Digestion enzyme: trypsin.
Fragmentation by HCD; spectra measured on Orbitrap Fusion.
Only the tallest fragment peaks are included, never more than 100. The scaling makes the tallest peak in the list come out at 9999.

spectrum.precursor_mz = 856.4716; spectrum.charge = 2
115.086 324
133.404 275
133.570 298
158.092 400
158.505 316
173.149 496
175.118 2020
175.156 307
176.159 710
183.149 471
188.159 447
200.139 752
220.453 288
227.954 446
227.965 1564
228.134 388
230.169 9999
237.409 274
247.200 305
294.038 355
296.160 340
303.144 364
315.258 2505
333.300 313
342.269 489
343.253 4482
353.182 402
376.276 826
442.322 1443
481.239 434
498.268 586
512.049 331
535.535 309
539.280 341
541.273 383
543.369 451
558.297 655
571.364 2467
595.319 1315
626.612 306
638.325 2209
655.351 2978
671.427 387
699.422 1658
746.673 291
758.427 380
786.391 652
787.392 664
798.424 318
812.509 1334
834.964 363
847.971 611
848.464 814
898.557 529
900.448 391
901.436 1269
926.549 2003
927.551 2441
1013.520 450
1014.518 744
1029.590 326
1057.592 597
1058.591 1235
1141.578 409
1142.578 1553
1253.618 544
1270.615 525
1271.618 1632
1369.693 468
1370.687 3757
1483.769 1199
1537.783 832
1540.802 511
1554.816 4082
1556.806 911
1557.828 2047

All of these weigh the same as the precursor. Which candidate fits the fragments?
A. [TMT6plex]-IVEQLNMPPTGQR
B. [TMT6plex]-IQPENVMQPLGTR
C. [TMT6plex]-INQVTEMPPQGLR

[TMT6plex]-IVEQLNMPPTGQR, candidate A.

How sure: 99%
Fragment annotation: 175.118 y1; 558.297 y5; 655.351 y6; 786.391 y7; 1013.520 y9; 1141.578 y10; 1270.615 y11; 1369.693 y12; 343.253 b1; 442.322 b2; 571.364 b3; 699.422 b4; 812.509 b5; 926.549 b6; 1057.592 b7; 158.092 y1-NH3; 541.273 y5-NH3; 638.325 y6-NH3; 315.258 a1; 543.369 a3; 671.427 a4; 898.557 a6; 1029.590 a7; 296.160 internal PPT; 353.182 internal PPTG; 481.239 internal PPTGQ; 230.169 intact tag; 787.392 y7 iso1